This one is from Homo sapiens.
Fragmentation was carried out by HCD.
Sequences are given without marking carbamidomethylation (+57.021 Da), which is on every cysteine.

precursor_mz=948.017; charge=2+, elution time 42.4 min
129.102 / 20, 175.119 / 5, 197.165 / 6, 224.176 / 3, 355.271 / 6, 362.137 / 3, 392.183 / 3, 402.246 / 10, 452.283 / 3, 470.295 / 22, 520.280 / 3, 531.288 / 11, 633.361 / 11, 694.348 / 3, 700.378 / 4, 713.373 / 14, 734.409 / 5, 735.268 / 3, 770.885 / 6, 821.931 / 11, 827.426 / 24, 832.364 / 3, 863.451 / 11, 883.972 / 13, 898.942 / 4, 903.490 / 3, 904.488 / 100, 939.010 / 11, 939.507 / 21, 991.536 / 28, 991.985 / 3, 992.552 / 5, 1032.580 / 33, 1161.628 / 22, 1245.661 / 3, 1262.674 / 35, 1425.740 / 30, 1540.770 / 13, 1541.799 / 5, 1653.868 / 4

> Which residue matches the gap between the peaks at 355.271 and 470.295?
A residue mass of 115.027, that of aspartate (D), matches the observed gap of 115.024.

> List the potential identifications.
KLLDYTEKPLYENLR
How sure: high

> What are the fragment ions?
y7 = 904.488, y10 = 1262.674, y8 = 1032.580, y11 = 1425.740, b8 = 991.536, y13++ = 827.426, y9 = 1161.628, b4 = 470.295, p-NH3++ = 939.507, y11++ = 713.373, y14++ = 883.972, y12 = 1540.770, y4 = 531.288, b5 = 633.361, p-H2O++ = 939.010, b7 = 863.451, y3 = 402.246, y12++ = 770.885, b3 = 355.271, b6 = 734.409, y1 = 175.119, y5 = 694.348, b4-H2O = 452.283, b2-H2O = 224.176, LDY internal = 392.183

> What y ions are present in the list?
y1, y3, y4, y5, y7, y8, y9, y10, y11, y12, y13 and y14.

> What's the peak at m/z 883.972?
For m/z 883.972, the assignment is y14++: the last 14 residues (LLDYTEKPLYENLR), charge 2+.

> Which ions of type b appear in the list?
b3, b4, b5, b6, b7 and b8.

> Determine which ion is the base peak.
m/z 904.488 is y7: the last 7 residues (PLYENLR), charge 1+.